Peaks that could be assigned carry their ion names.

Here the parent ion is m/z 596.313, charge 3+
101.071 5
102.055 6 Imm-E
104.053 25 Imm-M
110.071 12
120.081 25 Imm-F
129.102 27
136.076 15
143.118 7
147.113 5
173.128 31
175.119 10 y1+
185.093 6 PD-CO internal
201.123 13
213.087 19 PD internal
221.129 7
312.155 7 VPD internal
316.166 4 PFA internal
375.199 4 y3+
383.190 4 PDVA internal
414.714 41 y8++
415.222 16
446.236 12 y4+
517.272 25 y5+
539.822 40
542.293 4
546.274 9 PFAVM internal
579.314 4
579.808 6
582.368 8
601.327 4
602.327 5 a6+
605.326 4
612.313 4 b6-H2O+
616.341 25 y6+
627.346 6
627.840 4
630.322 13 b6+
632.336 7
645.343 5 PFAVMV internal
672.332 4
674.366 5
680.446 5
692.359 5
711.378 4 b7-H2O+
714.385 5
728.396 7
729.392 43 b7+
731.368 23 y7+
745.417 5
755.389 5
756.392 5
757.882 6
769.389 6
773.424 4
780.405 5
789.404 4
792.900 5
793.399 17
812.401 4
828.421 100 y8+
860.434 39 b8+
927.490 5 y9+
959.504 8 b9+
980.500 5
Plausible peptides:
#1 DAKPFAVMVPDVAAAER - 0.99
Theoretical neutral mass: 1785.9084 Da; Share of listed intensity explained: 59%; Cleavages seen: 10 of 16; Residues whose order the peaks leave open: D1-A6, A15-E16

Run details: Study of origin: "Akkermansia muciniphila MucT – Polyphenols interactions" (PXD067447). The specimen is from Akkermansia muciniphila ATCC BAA-835. Enzyme used for proteolysis: trypsin. The measurements used Orbitrap Exploris 480 as the mass spectrometer and HCD for fragmentation.